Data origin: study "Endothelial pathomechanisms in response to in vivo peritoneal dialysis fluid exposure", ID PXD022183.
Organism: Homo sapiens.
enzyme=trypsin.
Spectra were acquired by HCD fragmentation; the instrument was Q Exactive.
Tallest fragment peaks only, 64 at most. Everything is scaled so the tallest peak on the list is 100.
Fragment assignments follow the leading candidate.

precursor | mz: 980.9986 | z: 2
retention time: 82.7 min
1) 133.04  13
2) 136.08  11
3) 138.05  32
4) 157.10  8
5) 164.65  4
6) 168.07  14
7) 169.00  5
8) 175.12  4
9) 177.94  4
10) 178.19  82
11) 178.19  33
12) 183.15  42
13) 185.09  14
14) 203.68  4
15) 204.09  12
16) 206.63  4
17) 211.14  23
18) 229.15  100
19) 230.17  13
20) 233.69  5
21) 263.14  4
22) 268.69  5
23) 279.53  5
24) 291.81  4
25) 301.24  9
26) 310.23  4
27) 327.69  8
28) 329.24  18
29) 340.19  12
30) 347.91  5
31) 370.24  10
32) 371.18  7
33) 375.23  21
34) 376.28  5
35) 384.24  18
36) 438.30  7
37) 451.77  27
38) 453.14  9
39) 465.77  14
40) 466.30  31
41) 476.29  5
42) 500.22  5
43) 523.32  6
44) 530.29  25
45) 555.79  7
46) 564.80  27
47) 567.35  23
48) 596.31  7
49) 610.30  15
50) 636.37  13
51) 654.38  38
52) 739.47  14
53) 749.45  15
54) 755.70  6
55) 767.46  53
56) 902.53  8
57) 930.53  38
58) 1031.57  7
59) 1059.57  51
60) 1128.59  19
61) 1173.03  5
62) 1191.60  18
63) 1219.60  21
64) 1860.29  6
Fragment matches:
y2: 229.15
b1: 329.24
b2: 466.30
b3: 567.35
b4: 654.38
b5: 767.46
b6: 930.53
b7: 1059.57
b7++: 530.29
b8: 1219.60
b8++: 610.30
y2-H2O: 211.14
b4-H2O: 636.37
b5-H2O: 749.45
a1: 301.24
a2: 438.30
a5: 739.47
a6: 902.53
a7: 1031.57
a8: 1191.60
SP-CO internal: 157.10
SP internal: 185.09
PIE internal: 340.19
C[Carbamidomethyl]PI internal: 371.18
YEC[Carbamidomethyl] internal: 453.14
EC[Carbamidomethyl]PI internal: 500.22
immonium C(cam): 133.04
immonium Y: 136.08
tag ion: 230.17
What it could be: {"[TMT6plex]-VHTSLYEC[Carbamidomethyl]PIESSPL": "very strong, 99%"}
Error: +0.6 ppm
Explained intensity: 57%
Backbone bonds with an ion: 9 of 14
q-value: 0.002
Precursor neutral mass: 1959.983 Da
Order not shown by the fragments: P9-S13, P14-L15